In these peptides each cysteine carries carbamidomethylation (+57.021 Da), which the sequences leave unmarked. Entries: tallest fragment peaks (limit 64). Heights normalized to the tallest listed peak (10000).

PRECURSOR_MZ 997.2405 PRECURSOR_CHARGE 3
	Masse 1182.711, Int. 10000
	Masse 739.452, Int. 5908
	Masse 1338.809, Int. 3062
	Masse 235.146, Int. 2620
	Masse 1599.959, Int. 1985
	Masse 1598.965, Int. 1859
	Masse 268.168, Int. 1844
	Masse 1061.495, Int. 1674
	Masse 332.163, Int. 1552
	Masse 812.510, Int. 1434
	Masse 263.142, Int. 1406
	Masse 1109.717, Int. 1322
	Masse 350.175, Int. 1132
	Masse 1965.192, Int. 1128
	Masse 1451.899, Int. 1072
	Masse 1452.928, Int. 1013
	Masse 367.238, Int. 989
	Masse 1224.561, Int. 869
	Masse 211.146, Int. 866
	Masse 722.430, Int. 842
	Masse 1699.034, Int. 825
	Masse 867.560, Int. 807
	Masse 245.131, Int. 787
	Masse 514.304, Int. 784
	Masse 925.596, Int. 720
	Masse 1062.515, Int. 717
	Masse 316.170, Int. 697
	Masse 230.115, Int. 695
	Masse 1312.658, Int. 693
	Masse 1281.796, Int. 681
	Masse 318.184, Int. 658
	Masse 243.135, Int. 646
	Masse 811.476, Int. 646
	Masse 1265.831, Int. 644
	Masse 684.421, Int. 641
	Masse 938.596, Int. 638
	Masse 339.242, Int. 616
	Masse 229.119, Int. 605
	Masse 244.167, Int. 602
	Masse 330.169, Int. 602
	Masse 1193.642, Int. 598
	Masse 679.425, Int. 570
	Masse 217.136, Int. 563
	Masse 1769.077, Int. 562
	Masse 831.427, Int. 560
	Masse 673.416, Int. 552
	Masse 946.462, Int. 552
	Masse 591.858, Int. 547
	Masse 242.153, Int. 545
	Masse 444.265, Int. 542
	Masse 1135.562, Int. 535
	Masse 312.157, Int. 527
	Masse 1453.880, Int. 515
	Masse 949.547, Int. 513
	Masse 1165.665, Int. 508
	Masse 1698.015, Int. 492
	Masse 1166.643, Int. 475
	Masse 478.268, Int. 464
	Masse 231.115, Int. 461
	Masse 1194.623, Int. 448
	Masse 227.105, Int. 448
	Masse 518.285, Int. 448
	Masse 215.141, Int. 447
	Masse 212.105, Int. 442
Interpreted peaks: 739.452: y7, 867.560: y8, 938.596: y9, 1182.711: y11, 591.858: y11^2, 1281.796: y12, 1338.809: y13, 1451.899: y14, 1598.965: y15, 1698.015: y16, 1769.077: y17, 1965.192: y19, 263.142: b2, 350.175: b3, 722.430: y7-NH3, 1165.665: y11-NH3, 245.131: b2-H2O, 332.163: b3-H2O, 235.146: a2, 211.146: int PL, 212.105: int TQ-H2O, 215.141: int LE-CO, 230.115: int TQ, 243.135: int LE, 268.168: int PVA, 312.157: int SLE-H2O, 316.170: int PFA, 318.184: int AVF, 330.169: int SLE, 367.238: int PVAV, 444.265: int PFAK, 1599.959: y15 isotope
Peptide call: YVSLEGFTQPVAVFLGVPFAKPPLGSLR
Assignment confidence: 0.90
Calculated monoisotopic mass: 2988.6477 Da
Precursor error: +17.4 ppm
Cleavages seen: 13 of 27
Neutral mass: 2988.700 Da
Order taken from the database: Y1-V2, L4-Q9, P10-V11, P18-F19, P22-R28

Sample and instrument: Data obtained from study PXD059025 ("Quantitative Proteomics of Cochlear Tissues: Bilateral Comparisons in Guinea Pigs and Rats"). The study covers Rattus norvegicus and Cavia porcellus. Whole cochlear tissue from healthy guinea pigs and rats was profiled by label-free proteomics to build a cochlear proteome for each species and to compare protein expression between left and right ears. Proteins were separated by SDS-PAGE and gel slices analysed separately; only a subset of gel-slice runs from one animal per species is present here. Conditions of this sample: run type: fraction series; material: cochlea (whole tissue); health: healthy; extract: SDS-PAGE in-gel trypsin digest; fraction: gel slice 4. Cleavage enzyme: trypsin. The spectra come from Q Exactive, and fragmentation was by HCD.